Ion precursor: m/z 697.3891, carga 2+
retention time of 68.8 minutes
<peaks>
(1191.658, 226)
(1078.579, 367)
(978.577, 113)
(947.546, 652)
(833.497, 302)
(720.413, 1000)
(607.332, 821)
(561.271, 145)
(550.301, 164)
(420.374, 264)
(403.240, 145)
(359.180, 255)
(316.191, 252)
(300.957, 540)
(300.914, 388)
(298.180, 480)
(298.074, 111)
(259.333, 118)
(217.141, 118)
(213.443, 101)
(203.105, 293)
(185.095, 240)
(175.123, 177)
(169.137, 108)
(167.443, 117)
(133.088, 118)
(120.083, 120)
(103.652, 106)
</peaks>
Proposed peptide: TTLMNIIGFLDR (near certain, 99%)
Modifications: none
Elemental formula: C62H104N16O18S
Calculated monoisotopic mass: 1392.7435 Da
Error: +14.4 ppm
Share of listed intensity explained: 72%
Bonds covered: 9 of 11
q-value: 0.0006
Stretches of unproven order: L10-D11
Fragment assignments: 120.083 [imm(F)], 175.123 [y1], 185.095 [b2-H2O], 203.105 [b2], 298.180 [b3-H2O], 316.191 [b3], 359.180 [internal LMN], 403.240 [y3], 550.301 [y4], 561.271 [b5], 607.332 [y5], 720.413 [y6], 833.497 [y7], 947.546 [y8], 1078.579 [y9], 1191.658 [y10]

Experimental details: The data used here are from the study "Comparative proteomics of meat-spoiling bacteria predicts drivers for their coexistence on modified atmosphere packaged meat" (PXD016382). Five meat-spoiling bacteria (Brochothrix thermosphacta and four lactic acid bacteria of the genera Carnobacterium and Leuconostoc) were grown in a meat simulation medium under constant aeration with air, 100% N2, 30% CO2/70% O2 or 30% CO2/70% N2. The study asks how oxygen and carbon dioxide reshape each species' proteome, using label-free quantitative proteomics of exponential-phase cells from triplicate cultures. The protease used was trypsin. These are HCD spectra acquired on Q Exactive HF-X.